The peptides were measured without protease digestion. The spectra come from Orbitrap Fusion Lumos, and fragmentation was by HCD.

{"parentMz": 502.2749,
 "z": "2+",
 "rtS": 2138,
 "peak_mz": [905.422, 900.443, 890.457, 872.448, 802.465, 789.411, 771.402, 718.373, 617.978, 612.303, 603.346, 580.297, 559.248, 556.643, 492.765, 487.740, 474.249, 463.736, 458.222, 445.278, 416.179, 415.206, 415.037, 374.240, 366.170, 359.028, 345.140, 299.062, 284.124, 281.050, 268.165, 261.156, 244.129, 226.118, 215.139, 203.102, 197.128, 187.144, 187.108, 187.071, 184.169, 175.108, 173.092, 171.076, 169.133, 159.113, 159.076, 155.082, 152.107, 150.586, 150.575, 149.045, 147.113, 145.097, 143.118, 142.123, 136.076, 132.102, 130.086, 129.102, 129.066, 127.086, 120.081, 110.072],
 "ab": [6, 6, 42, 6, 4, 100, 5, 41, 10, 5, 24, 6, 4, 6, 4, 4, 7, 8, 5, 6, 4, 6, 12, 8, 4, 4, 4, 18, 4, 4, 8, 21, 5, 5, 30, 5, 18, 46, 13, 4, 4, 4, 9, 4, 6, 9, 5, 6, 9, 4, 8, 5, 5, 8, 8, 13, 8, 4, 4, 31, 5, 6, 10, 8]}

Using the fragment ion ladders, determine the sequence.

From precursor m/z 502.2749 and charge 2+, the neutral mass comes to 1002.535 Da.

Reading from the C-terminal end, the y series starts at water plus a proton (19.018):
y1 147.113: +128.095 = K
y2 261.156: +114.043 = N
y3 374.240: +113.084 = L/I
y4 445.278: +71.038 = A
y6 603.346: +158.068 = a gap consistent with A + S, or G + T
y7 718.373: +115.027 = D
y8 789.411: +71.038 = A
y9 890.457: +101.046 = T
From the end of the y ladder to the whole peptide (MH+): 113.09 = L/I

Starting from a proton (1.007), the b series reads from the N-terminus:
b2 215.139: +214.132 = a gap consistent with L/I + T
b 458.222: +243.083 = a gap consistent with D + Q, or E + N, or G + W

Joining the ladders at b 458.222 and y 603.346: 57.02 = G
Joining the ladders at b 458.222 and y 445.278: 101.05 = T

Matched peptide: LTADGTAINK. Calculated mass: 1002.535 Da. The steps do not tell L from I, so the letters chosen there are not shown by the ladders.

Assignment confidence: almost certain
Assignments:
mz,ion
129.10,y1-H2O
130.09,y1-NH3
145.10,internal TA-CO
147.11,y1
155.08,internal TA-H2O
159.08,internal GT
173.09,internal TA
187.07,internal AD
187.14,a2
197.13,b2-H2O
215.14,b2
244.13,y2-NH3
261.16,y2
268.17,b3-H2O
345.14,internal TADG
374.24,y3
445.28,y4
458.22,b5
603.35,y6
612.30,b7-H2O
718.37,y7
771.40,y8-H2O
789.41,y8
872.45,y9-H2O
890.46,y9